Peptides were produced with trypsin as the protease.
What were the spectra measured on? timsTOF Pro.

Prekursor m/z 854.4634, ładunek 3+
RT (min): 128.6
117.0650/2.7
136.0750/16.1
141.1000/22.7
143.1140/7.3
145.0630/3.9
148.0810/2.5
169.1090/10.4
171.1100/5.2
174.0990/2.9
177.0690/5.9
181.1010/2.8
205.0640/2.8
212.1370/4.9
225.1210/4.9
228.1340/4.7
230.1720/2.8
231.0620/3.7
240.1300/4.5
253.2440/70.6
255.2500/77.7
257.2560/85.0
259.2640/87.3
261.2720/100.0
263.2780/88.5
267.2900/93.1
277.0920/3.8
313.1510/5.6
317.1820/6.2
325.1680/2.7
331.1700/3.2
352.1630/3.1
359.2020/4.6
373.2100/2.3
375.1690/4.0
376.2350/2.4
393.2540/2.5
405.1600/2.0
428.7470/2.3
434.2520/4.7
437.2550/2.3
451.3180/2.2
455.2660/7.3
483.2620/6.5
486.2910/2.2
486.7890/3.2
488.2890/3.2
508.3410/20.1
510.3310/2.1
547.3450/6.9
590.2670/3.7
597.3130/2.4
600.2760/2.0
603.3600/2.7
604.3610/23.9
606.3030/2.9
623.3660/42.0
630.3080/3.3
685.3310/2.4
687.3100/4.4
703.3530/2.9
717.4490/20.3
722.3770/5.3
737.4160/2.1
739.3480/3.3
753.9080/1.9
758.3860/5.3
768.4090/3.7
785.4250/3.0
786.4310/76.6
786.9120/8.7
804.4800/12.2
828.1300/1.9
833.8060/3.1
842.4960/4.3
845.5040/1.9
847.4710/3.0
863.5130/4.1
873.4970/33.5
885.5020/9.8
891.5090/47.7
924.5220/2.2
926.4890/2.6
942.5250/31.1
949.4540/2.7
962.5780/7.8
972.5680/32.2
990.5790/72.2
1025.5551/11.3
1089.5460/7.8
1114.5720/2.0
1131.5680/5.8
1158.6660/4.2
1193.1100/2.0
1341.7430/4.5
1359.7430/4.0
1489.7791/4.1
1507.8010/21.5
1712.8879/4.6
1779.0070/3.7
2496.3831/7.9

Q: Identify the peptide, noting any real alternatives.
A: [+304.2071]-ELGLSSVPASGGLM[+15.9949]GVYDGK[+304.2071] - 99%

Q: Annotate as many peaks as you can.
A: {"y4": 786.43, "b7": 990.58, "b6": 891.51, "y3": 623.37, "b6-H2O": 873.50, "b7-H2O": 972.57, "y6": 942.53, "b3": 604.36, "y13-CH4SO": 1507.80, "b4": 717.45, "y2": 508.34, "Imm-Y": 136.08, "b5": 804.48, "y7-CH4SO": 1025.56, "y5": 885.50, "y7": 1089.55, "a7": 962.58, "b2": 547.35, "int(PASG)": 313.15, "b1": 434.25, "int(GGL)": 228.13, "b12-H2O": 1341.74, "b9": 1158.67, "a6": 863.51, "b12": 1359.74, "int(GGLM[+15.9949])": 375.17, "y4-H2O": 768.41, "y1": 451.32, "y6-H2O": 924.52}

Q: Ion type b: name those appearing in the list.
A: b1, b2, b3, b4, b5, b6, b7, b9 and b12.

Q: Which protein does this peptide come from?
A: Prenylcysteine oxidase 1 (Pcyox1, G3HXK8), residues 105 to 124.